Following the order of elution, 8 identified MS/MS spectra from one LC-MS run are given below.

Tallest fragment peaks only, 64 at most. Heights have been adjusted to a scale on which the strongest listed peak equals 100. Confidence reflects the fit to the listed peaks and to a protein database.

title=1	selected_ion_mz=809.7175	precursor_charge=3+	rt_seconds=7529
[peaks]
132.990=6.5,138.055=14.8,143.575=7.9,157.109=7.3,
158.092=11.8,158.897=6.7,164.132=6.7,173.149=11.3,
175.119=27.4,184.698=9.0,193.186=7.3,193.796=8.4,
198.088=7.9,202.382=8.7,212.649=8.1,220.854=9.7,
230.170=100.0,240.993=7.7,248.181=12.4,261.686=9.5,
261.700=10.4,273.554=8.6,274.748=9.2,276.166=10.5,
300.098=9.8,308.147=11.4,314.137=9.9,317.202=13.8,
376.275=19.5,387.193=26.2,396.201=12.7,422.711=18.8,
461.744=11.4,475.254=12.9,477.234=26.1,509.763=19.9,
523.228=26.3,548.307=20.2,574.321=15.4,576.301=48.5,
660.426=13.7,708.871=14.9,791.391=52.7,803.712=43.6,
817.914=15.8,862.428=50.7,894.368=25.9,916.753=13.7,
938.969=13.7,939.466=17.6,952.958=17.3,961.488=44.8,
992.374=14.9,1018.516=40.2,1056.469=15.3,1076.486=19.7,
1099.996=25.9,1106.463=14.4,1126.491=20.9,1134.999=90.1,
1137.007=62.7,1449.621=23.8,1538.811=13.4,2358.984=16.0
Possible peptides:
- [+229.1629]-SC[+57.0215]VQSAVGMLRDQNESC[+57.0215]TR, probability 99%
Calculated mass: 2426.1304 Da
Precursor mass error: +0.1 ppm
Cleavages seen: 11 of 18
Stretches of unproven order: Q4-S5, M9-D12, Q13-E15, S16-C17
Peak annotations: 230.170 (intact tag), 791.391 (b5), 862.428 (b6), 576.301 (b3), 961.488 (b7), 803.712 (precursor-H2O^3+), 1018.516 (b8), 175.119 (y1), 523.228 (y4), 477.234 (b2), 894.368 (y7), 1449.621 (y12-NH3), 548.307 (a3), 1076.486 (b17^2+), 952.958 (b15^2+), 992.374 (y8-NH3), 317.202 (b1), 158.092 (y1-NH3), 276.166 (y2), 157.109 (y1-H2O)

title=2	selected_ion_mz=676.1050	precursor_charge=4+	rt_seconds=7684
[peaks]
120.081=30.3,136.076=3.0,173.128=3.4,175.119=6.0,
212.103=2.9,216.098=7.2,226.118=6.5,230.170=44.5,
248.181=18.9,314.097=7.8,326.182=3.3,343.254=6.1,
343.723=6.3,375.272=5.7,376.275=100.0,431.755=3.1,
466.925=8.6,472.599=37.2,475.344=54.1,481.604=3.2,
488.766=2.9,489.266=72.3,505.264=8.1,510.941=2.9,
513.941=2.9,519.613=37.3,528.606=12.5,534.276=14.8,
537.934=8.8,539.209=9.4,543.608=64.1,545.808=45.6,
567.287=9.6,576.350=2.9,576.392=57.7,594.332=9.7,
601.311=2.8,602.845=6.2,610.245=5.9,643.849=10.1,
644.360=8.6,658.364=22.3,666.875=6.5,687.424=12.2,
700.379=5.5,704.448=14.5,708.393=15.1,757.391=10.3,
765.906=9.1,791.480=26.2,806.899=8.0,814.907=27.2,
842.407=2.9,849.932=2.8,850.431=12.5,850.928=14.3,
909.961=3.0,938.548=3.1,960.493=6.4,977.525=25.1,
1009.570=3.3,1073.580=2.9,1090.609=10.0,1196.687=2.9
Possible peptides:
- [+229.1629]-IYRAEDIPQM[+15.9949]DDAFSQTVK[+229.1629], probability 99%
Calculated mass: 2700.3835 Da
Precursor mass error: +2.7 ppm
Cleavages seen: 12 of 18
Stretches of unproven order: Y2-E5, M10-A13
Peak annotations: 376.275 (y1), 489.266 (b6^2+), 576.392 (y3), 475.344 (y2), 545.808 (b7^2+), 230.170 (intact tag), 120.081 (imm F), 791.480 (y5), 977.525 (b6), 658.364 (b9^2+), 704.448 (y4), 687.424 (y4-NH3), 1090.609 (b7), 594.332 (b8^2+), 216.098 (SQ internal), 226.118 (PQ internal), 960.493 (b6-NH3), 343.723 (y4-H2O^2+), 343.254 (b1), 938.548 (y6), 431.755 (b5^2+), 136.076 (imm Y), 1073.580 (b7-NH3)

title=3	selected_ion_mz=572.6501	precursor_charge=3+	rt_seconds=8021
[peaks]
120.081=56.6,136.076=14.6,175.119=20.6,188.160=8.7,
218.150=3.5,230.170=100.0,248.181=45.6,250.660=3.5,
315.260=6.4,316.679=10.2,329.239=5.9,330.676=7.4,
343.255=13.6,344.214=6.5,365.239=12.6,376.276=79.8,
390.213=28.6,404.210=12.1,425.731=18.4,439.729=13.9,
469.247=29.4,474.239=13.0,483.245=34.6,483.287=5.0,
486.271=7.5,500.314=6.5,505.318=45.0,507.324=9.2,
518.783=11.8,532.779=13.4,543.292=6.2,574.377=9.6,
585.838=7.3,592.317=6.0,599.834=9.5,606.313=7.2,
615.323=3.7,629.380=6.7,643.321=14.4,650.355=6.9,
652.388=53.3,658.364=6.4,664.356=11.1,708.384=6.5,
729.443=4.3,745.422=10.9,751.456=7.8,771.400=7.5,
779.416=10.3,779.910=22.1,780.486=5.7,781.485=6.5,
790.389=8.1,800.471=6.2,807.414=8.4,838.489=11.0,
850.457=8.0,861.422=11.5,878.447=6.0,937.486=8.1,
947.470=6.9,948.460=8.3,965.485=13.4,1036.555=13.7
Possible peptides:
- [+229.1629]-RNC[+57.0215]FASVFEK[+229.1629], probability 98%
Calculated mass: 1714.9231 Da
Precursor mass error: +3.2 ppm
Cleavages seen: 8 of 9
Stretches of unproven order: R1-N2
Peak annotations: 230.170 (intact tag), 376.276 (y1), 120.081 (imm F), 652.388 (y3), 505.318 (y2), 483.245 (b6^2+), 643.321 (b3-NH3), 439.729 (b5^2+), 965.485 (b6), 532.779 (b7^2+), 474.239 (b6-H2O^2+), 404.210 (b4^2+), 861.422 (b5-NH3), 838.489 (y5), 779.416 (a4), 807.414 (b4), 948.460 (b6-NH3), 937.486 (a6), 790.389 (b4-NH3), 850.457 (a5), 751.456 (y4), 330.676 (b3^2+), 606.313 (b8^2+), 947.470 (b6-H2O), 500.314 (b2), 878.447 (b5), 483.287 (b2-NH3), 250.660 (b2^2+)

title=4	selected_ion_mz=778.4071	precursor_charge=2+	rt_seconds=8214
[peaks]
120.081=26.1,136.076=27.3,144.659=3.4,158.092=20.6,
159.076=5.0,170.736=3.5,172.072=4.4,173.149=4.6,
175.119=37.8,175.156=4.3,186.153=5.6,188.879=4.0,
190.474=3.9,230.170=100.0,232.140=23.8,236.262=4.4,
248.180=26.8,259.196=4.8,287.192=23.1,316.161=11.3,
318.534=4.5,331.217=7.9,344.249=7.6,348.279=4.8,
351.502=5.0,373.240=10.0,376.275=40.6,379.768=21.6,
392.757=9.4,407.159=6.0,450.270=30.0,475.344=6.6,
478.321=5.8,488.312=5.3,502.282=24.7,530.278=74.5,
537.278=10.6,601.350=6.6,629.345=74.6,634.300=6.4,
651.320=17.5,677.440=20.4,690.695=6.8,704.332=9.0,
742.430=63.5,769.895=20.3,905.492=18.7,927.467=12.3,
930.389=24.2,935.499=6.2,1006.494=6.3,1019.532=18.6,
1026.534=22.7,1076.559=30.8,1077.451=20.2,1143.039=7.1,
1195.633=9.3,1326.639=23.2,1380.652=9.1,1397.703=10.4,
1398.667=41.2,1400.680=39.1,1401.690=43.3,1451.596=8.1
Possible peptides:
- [+229.1629]-GNEVLYNGFTGR, probability 99%
Calculated mass: 1554.7993 Da
Precursor mass error: +0.2 ppm
Cleavages seen: 9 of 11
Stretches of unproven order: N2-E3, F9-T10
Peak annotations: 230.170 (intact tag), 629.345 (b4), 530.278 (b3), 742.430 (b5), 175.119 (y1), 1076.559 (b8), 136.076 (imm Y), 120.081 (imm F), 502.282 (a3), 232.140 (y2), 287.192 (b1), 1026.534 (y9), 158.092 (y1-NH3), 769.895 (precursor-NH3^2+), 905.492 (b6), 1019.532 (b7), 651.320 (y6), 927.467 (y8), 316.161 (y3-NH3), 537.278 (y5), 373.240 (a2), 601.350 (a4), 634.300 (y6-NH3), 159.076 (TG internal), 259.196 (a1), 172.072 (NG internal)

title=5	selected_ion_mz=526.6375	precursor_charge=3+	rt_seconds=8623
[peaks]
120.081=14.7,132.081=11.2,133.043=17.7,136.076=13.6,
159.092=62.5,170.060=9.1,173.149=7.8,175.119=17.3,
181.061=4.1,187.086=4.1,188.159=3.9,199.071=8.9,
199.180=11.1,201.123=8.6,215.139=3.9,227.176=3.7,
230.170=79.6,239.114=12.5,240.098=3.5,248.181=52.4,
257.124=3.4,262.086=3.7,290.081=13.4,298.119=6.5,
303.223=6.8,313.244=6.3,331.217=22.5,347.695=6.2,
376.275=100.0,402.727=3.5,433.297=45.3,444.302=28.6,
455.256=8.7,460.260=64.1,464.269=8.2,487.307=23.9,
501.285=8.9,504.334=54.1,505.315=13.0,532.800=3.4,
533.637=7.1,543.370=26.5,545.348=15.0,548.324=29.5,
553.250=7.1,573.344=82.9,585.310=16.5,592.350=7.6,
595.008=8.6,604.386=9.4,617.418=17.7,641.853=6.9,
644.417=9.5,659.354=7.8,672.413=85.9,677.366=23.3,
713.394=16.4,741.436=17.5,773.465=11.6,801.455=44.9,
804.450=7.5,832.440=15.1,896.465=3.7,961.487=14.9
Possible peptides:
- [+229.1629]-TELVC[+57.0215]ELQK[+229.1629], probability 99%
Calculated mass: 1576.8900 Da
Precursor mass error: +0.4 ppm
Cleavages seen: 8 of 8
Stretches of unproven order: none
Peak annotations: 376.275 (y1), 672.413 (b4), 573.344 (b3), 230.170 (intact tag), 460.260 (b2), 504.334 (y2), 487.307 (y2-NH3), 331.217 (b1), 133.043 (imm C(cam)), 617.418 (y3), 832.440 (b5), 545.348 (a3), 961.487 (b6), 644.417 (a4), 804.450 (a5), 303.223 (a1)

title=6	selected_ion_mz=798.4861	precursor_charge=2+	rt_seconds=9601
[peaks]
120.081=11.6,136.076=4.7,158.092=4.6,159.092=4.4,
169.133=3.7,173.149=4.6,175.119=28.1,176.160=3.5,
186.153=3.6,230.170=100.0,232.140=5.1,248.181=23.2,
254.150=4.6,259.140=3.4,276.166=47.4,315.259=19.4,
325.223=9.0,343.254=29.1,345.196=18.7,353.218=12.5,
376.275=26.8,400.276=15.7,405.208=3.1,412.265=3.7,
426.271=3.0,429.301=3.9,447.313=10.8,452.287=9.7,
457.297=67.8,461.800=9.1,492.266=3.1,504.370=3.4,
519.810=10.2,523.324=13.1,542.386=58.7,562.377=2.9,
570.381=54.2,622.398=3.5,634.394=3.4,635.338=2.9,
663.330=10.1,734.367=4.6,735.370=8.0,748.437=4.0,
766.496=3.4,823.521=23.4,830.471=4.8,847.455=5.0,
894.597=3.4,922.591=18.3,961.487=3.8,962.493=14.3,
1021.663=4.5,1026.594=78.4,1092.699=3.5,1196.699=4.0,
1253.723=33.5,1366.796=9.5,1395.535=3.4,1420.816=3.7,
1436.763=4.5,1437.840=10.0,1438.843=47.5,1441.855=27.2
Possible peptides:
- [+229.1629]-LGGIPVGVVAVETR, probability 99%
Calculated mass: 1594.9609 Da
Precursor mass error: -2.1 ppm
Cleavages seen: 12 of 13
Stretches of unproven order: P5-V6
Peak annotations: 230.170 (intact tag), 1026.594 (y10), 457.297 (b3), 542.386 (a4), 570.381 (b4), 276.166 (y2), 1253.723 (y13), 343.254 (b1), 175.119 (y1), 823.521 (b7), 315.259 (a1), 922.591 (b8), 400.276 (b2), 523.324 (PVGVVA internal), 353.218 (PVGV internal), 452.287 (PVGVV internal), 830.471 (y8), 158.092 (y1-NH3), 254.150 (PVG internal), 1021.663 (b9), 1196.699 (y12), 429.301 (a3), 1092.699 (b10), 259.140 (y2-NH3), 766.496 (b6), 894.597 (a8), 405.208 (y3)

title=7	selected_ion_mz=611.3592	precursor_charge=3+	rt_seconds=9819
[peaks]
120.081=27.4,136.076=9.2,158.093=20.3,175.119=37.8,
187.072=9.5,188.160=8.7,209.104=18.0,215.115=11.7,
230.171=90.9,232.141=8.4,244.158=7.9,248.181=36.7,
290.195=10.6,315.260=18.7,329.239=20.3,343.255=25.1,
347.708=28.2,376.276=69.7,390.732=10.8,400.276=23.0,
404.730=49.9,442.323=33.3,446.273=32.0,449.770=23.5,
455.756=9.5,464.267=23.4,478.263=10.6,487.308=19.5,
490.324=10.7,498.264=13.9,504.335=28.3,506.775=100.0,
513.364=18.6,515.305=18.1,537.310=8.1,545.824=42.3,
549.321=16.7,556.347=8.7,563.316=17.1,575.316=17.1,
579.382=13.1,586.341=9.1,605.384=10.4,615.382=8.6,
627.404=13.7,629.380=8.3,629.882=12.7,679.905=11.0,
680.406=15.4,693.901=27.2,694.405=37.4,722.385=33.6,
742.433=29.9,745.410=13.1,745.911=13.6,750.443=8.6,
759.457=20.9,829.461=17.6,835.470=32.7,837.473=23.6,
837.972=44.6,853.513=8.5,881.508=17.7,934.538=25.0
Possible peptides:
- [+229.1629]-LGLNDRVLFELTGR, probability 99%
Calculated mass: 1831.0519 Da
Precursor mass error: +2.1 ppm
Cleavages seen: 13 of 13
Stretches of unproven order: none
Peak annotations: 230.171 (intact tag), 545.824 (y9^2+), 175.119 (y1), 694.405 (b10^2+ iso1), 722.385 (y6), 835.470 (y7), 446.273 (y4), 742.433 (b5), 120.081 (imm F), 693.901 (b10^2+), 343.255 (b1), 934.538 (y8), 449.770 (b6^2+), 400.276 (b2), 158.093 (y1-NH3), 315.260 (a1), 513.364 (b3), 881.508 (b6-NH3), 575.316 (y5), 627.404 (b4), 745.911 (y13^2+ iso1), 745.410 (y13^2+), 629.882 (b9^2+ iso1), 215.115 (y2-NH3), 750.443 (b11^2+), 232.141 (y2), 629.380 (b9^2+), 537.310 (y9-NH3^2+)

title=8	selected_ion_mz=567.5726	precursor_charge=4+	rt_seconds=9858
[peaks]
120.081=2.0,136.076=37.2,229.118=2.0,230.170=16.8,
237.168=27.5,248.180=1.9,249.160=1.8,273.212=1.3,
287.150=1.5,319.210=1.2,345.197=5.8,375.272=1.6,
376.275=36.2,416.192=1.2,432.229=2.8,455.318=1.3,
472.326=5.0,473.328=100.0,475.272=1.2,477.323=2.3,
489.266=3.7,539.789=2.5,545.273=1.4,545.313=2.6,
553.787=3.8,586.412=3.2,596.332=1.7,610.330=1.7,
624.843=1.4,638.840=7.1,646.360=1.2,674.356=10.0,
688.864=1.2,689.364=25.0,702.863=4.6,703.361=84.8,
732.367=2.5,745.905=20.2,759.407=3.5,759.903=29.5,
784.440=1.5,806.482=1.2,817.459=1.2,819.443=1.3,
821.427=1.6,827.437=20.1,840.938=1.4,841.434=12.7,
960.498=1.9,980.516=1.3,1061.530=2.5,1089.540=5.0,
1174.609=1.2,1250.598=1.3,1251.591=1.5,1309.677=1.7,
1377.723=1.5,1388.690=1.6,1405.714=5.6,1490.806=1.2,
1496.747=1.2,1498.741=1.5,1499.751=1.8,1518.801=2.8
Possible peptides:
- [+229.1629]-DSLEFREIGELYLPK[+229.1629], probability 99%
Calculated mass: 2266.2615 Da
Precursor mass error: -0.1 ppm
Cleavages seen: 14 of 14
Stretches of unproven order: none
Peak annotations: 473.328 (y2), 703.361 (b10^2+), 136.076 (imm Y), 376.275 (y1), 759.903 (b11^2+), 237.168 (y2^2+), 230.170 (intact tag), 841.434 (b12^2+), 674.356 (b4), 638.840 (b9^2+), 345.197 (b1), 1405.714 (b10), 1089.540 (b7-NH3), 553.787 (b7^2+), 489.266 (b6^2+), 586.412 (y3), 432.229 (b2), 1518.801 (b11), 545.313 (b3), 120.081 (imm F), 960.498 (b6-NH3), 610.330 (b8^2+), 1388.690 (b10-NH3), 821.427 (b5), 1377.723 (a10), 545.273 (b7-NH3^2+), 455.318 (y2-H2O), 646.360 (a4), 1490.806 (a11)

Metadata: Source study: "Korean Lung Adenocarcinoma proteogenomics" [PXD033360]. Sample from Homo sapiens. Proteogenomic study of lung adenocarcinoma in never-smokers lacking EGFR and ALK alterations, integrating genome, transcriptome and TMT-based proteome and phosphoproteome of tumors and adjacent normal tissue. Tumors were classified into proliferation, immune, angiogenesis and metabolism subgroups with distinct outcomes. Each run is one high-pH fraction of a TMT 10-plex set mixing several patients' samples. Cryo-pulverized tissue lysed in 8 M urea, reduced, alkylated, LysC/trypsin digested, TMT 10-plex labelled, high-pH reversed-phase fractionated (24 fractions), nanoLC C18 50 cm, 180 min gradient, Q Exactive DDA HCD. enzyme=trypsin. Note that the data were acquired on Q Exactive with HCD fragmentation.